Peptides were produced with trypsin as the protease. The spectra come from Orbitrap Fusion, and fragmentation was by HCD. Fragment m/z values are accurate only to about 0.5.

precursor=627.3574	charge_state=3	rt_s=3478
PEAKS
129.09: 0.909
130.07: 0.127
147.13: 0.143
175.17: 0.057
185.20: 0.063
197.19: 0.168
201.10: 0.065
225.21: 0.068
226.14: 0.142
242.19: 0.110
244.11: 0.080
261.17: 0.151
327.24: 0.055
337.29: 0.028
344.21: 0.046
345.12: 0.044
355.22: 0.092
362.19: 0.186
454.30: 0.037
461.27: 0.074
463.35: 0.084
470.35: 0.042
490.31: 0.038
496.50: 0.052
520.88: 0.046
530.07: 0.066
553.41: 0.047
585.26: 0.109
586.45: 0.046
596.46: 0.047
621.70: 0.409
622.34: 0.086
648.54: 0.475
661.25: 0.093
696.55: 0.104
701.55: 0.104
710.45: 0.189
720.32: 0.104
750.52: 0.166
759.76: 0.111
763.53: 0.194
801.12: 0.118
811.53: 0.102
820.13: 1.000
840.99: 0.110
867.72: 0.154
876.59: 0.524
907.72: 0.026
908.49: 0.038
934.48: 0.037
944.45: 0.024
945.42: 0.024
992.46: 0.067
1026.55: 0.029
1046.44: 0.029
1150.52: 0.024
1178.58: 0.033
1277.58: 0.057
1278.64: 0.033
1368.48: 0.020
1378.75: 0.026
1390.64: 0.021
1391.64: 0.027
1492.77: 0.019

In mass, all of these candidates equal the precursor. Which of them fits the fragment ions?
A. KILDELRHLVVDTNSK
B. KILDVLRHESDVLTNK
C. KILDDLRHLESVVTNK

Pick C, KILDDLRHLESVVTNK. Matches (b and y ions) = 10 for A, 13 for B and 18 for C.

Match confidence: confident
What each peak is: y1-H2O = 129.09, y1 = 147.13, b2-NH3 = 225.21, b2 = 242.19, y2-NH3 = 244.11, y2 = 261.17, a3 = 327.24, b3-H2O = 337.29, y3-H2O = 344.21, b3 = 355.22, y3 = 362.19, y4 = 461.27, b4 = 470.35, b8^2 = 496.50, b5 = 585.26, b5 M+1 = 586.45, prec-H2O^3 = 621.70, y11^2 = 648.54, b11^2 = 661.25, b12-H2O^2 = 701.55, b12^2 = 710.45, b13^2 = 759.76, y13^2 = 763.53, y14^2 = 820.13, b15^2 or y15-H2O^2 = 867.72, y15^2 = 876.59, y9 = 1026.55